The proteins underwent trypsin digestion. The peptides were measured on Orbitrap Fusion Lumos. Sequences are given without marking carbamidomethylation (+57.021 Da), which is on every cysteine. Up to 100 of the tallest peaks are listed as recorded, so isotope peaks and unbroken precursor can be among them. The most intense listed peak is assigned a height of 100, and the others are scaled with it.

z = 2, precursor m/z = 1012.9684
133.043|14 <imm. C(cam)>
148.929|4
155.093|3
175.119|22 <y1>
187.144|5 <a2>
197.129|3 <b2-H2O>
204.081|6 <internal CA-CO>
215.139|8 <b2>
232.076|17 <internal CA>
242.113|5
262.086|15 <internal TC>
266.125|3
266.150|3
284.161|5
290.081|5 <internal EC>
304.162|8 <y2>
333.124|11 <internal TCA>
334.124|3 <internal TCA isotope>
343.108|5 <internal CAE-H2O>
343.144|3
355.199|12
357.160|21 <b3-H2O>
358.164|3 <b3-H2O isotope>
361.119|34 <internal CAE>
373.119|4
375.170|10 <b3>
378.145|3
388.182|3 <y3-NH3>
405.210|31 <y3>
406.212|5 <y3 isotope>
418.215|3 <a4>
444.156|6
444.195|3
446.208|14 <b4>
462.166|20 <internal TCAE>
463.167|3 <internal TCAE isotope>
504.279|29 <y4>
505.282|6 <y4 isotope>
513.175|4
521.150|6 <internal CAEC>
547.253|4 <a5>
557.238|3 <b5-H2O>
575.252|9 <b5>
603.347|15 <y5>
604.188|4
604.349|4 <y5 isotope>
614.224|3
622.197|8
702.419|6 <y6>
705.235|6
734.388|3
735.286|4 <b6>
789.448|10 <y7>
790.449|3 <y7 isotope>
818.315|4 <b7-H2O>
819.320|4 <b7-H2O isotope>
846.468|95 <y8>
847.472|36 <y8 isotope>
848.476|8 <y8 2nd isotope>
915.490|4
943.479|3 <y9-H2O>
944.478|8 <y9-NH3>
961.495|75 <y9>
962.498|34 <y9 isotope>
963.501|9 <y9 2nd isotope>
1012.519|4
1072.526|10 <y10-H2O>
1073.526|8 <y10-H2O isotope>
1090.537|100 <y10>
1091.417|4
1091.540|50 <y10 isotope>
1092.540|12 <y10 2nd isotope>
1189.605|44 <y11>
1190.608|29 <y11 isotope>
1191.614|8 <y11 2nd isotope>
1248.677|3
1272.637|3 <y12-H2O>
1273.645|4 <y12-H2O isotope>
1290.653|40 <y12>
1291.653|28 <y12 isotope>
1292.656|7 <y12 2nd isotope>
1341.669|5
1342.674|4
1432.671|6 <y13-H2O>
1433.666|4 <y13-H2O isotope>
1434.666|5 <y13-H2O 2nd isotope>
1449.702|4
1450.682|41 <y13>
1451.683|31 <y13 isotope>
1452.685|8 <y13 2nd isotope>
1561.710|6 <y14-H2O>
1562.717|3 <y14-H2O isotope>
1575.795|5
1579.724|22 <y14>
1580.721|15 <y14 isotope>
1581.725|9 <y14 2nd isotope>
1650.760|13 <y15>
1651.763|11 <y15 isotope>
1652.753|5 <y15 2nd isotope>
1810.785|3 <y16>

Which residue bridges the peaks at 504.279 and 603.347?
Between the peaks lies a gap of 99.068, matching valine (V), for which the residue mass is 99.068.

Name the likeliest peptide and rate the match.
ITCAECTVEN(+0.98)GSVVVTER
Posterior probability: 0.99

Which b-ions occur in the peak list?
b2, b3, b4, b5 and b6.

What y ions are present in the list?
y1, y2, y3, y4, y5, y6, y7, y8, y9, y10, y11, y12, y13, y14, y15 and y16.

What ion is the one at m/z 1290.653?
Peak m/z 1290.653 -> y12: the last 12 residues (TVENGSVVVTER), charge 1+.

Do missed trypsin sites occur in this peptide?
No site was missed.